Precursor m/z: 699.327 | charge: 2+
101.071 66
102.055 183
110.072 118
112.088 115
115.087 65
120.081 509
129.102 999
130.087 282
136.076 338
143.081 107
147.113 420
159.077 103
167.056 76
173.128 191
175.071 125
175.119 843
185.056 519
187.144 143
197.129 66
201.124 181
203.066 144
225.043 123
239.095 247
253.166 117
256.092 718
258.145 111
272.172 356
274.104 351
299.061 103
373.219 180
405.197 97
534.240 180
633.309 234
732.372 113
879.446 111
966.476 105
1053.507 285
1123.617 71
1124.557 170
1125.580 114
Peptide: DSAASSFVVEEEK
P(correct): 0.99
Chemical formula: C59H92N14O25; Theoretical neutral mass: 1396.6358 Da; Intensity explained: 63%; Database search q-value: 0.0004; From protein: ATP-binding cassette protein subfamily C, member 1 (LMXM_23_0210, E9AW22); Protein positions: 916-928; Protein's organism: Leishmania mexicana; Order not fixed by the main ion series: D1-S2
Fragment matches: 129.102 y_1-H2O; 256.092 b_3-H2O; 185.056 b_2-H2O; 120.081 immonium F; 147.113 y_1; 274.104 b_3; 1053.507 y_9; 130.087 y_1-NH3; 633.309 y_5; 102.055 immonium E; 534.240 y_4; 1124.557 y_10; 203.066 b_2; 175.071 a_2; 732.372 y_6; 879.446 y_7; 258.145 y_2-H2O; 143.081 internal-AA; 966.476 y_8; 159.077 internal-SA; 405.197 y_3; 115.087 internal-AA-CO

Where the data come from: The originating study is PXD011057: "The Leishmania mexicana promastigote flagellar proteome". In terms of species, the sample is from Leishmania mexicana MHOM/GT/2001/U1103. The study defines the protein composition of the Leishmania mexicana promastigote flagellum. Promastigotes were deflagellated by calcium shock and mechanical shearing; isolated flagella and deflagellated cell bodies were each split into detergent-soluble and detergent-insoluble fractions, and the four fractions were compared by label-free spectral index quantitation (SINQ) to find proteins enriched in each. Sample conditions: run type: fraction series; time: promastigote stage; material: deflagellated cell bodies; extract: detergent-soluble (1% octylglucoside supernatant); fraction: gel slice 3. Digested with trypsin. Mass spectrometer: Q Exactive.